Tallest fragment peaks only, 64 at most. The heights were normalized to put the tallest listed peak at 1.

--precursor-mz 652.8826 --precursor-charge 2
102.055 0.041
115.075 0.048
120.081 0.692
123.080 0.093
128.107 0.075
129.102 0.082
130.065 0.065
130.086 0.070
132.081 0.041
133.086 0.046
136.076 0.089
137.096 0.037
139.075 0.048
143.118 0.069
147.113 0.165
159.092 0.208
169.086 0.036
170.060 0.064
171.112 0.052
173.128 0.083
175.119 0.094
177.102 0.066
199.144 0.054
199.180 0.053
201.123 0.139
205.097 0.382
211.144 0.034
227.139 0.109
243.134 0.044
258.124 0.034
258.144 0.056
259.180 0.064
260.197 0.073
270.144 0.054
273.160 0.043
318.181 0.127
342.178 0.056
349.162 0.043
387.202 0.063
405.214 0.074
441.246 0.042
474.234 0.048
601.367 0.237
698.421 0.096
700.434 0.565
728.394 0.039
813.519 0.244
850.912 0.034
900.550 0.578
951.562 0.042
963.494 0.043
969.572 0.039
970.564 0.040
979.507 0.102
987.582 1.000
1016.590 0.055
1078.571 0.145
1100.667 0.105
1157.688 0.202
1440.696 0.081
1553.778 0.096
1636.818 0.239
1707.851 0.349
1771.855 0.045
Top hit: FGLSSIVNNLLK
Certainty: very strong, 99%
Formula: C60H101N15O17
Share of listed intensity explained: 65%
Bond coverage: 9 of 11
Observed mass: 1303.751 Da
Order not shown by the fragments: N8-L10
Ions assigned:
120.081: immonium F
129.102: y(1)-H2O
130.086: y(1)-NH3
143.118: internal-GL-CO
147.113: y(1)
171.112: internal-GL
173.128: internal-LS-CO
177.102: a(2)
201.123: internal-LS
205.097: b(2)
258.144: internal-GLS
260.197: y(2)
318.181: b(3)
342.178: internal-NNL
387.202: b(4)-H2O
405.214: b(4)
441.246: internal-IVNN
474.234: b(5)-H2O
601.367: y(5)
700.434: y(6)
813.519: y(7)
900.550: y(8)
969.572: y(9)-H2O
970.564: y(9)-NH3
987.582: y(9)
1100.667: y(10)
1157.688: y(11)

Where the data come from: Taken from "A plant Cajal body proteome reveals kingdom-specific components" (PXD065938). This sample is of Nicotiana benthamiana origin. Sample conditions: material: leaf nuclear fractions and isolated Cajal bodies; extract: fluorescence-activated sorted nuclei and particles, crosslink reversed; method: label-free, Orbitrap Exploris 480, top20 HCD; pooled peak list. Protease for the digest: trypsin. Note that fragments of known charge are reported as if singly charged.